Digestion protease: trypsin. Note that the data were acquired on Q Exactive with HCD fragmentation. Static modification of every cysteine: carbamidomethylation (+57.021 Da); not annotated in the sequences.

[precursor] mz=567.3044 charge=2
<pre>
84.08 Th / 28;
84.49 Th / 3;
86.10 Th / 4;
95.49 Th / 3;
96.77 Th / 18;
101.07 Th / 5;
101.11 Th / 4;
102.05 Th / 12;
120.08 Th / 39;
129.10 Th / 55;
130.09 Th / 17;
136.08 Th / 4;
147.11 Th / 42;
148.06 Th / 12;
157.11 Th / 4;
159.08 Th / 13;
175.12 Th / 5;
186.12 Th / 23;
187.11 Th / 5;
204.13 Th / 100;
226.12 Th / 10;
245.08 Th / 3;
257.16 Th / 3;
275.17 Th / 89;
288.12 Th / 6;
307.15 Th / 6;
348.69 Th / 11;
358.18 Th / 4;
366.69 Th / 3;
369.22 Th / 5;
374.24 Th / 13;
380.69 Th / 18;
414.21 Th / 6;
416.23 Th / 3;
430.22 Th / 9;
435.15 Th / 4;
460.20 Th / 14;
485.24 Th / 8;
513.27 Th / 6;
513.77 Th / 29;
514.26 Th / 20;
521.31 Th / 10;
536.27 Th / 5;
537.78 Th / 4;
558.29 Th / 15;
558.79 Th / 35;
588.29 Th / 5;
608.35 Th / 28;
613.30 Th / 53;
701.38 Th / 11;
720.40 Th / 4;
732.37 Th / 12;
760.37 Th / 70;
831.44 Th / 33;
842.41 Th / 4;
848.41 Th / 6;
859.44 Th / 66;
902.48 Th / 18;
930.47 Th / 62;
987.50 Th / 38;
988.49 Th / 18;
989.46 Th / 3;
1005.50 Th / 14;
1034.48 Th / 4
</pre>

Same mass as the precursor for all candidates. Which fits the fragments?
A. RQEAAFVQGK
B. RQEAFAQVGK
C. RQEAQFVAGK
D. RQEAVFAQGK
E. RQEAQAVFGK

Choose C, RQEAQFVAGK. A count of matched b and y ions gives 7 for A, 7 for B, 16 for C, 7 for D and 10 for E.

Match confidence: 99%
Fragment annotation: imm(K-NH3) (84.08), imm(Q) (101.07), imm(K) (101.11), imm(E) (102.05), imm(F) (120.08), y1-H2O (129.10), y1-NH3 (130.09), y1 (147.11), y2-H2O (186.12), y2-NH3 (187.11), y2 (204.13), y3-H2O (257.16), y3 (275.17), b5²⁺ (307.15), y4 (374.24), b6²⁺ (380.69), b3 (414.21), b7²⁺ (430.22), b4 (485.24), y5 (521.31), precursor-H2O²⁺ (558.29), precursor-NH3²⁺ (558.79), b5 (613.30), y7 (720.40), a6 (732.37), b6 (760.37), y8-H2O (831.44), b7-NH3 (842.41), b7 (859.44), b8 (930.47), b9 (987.50)